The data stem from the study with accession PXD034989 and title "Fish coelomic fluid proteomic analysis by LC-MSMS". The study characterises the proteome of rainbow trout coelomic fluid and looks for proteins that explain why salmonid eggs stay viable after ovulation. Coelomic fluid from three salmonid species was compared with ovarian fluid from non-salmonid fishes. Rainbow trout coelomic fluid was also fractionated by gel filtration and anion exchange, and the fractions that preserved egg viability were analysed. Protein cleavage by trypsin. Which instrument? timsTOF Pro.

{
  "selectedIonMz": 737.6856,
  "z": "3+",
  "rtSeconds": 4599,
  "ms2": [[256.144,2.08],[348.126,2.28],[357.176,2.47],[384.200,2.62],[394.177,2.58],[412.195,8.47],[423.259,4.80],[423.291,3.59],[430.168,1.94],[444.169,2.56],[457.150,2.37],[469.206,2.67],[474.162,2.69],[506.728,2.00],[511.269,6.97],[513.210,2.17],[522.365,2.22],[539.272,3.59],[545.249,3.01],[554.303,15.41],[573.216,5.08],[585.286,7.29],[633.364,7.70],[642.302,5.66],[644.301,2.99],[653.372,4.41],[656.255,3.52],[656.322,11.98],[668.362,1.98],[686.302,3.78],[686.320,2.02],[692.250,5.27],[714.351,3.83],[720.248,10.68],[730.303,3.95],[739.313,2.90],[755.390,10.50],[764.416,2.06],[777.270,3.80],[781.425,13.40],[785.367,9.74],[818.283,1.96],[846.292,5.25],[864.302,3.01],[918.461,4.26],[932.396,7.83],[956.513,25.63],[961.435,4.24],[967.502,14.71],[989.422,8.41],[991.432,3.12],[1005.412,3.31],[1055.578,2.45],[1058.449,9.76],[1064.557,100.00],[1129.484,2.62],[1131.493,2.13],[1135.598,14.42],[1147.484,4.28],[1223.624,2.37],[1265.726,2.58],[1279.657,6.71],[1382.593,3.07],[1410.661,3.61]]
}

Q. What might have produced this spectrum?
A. {"IVGGEEAEM[+15.9949]GSAPWQVMLYK": 0.99}

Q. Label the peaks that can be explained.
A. internal-PWQ = 412.20 | y3 = 423.26 | internal-PWQV = 511.27 | internal-WQVM = 545.25 | y4 = 554.30 | b6 = 585.29 | internal-PWQVM = 642.30 | y5 = 653.37 | b7 = 656.32 | internal-PWQVML = 755.39 | y6 = 781.43 | b8 = 785.37 | b9 = 932.40 | y7 = 967.50 | b10 = 989.42 | y18-NH3^2 = 991.43 | b11-H2O = 1058.45 | y8 = 1064.56 | b12-H2O = 1129.48 | y9 = 1135.60 | b12 = 1147.48 | y11 = 1279.66